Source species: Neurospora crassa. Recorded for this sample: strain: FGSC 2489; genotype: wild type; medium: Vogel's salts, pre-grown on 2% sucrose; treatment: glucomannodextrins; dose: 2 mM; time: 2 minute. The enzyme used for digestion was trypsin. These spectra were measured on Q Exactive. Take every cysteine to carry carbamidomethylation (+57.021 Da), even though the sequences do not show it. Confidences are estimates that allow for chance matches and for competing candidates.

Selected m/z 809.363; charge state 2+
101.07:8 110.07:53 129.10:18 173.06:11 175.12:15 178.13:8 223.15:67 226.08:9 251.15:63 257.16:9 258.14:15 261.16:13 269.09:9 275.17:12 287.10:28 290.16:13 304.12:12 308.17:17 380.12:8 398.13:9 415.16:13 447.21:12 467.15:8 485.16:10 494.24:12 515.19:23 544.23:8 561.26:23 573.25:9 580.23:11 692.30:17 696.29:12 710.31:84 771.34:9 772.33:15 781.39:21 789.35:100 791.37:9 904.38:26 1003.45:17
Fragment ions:
275.17 → y2 +QK
447.21 → y4 +GD
561.26 → y5 +N
692.30 → y6 +M
789.35 → y7 +P
904.38 → y8 +D
1003.45 → y9 +V
173.06 → b2 +DG
287.10 → b3 +N
415.16 → b4 +Q
129.10 → y1-H2O
257.16 → y2-H2O
258.14 → y2-NH3
544.23 → y5-NH3
771.34 → y7-H2O
772.33 → y7-NH3
269.09 → b3-H2O
398.13 → b4-NH3
485.16 → b5-NH3
515.19 → int. PMNGD
101.07 → immonium Q
Shortlist:
1) DGNQSLVDPMNGDQK - very strong, 99%
Molecular formula: C64H104N20O27S | Calculated mass: 1616.7100 Da | Explained intensity: 47% | Backbone bonds with an ion: 10 of 14 | From protein: 2-isopropylmalate synthase (leu-4, Q7SFM2) | Protein positions: 42-56 | Neutral mass: 1616.711 Da | Residues the ladder does not order: D1-G2, S5-L6, G12-D13, Q14-K15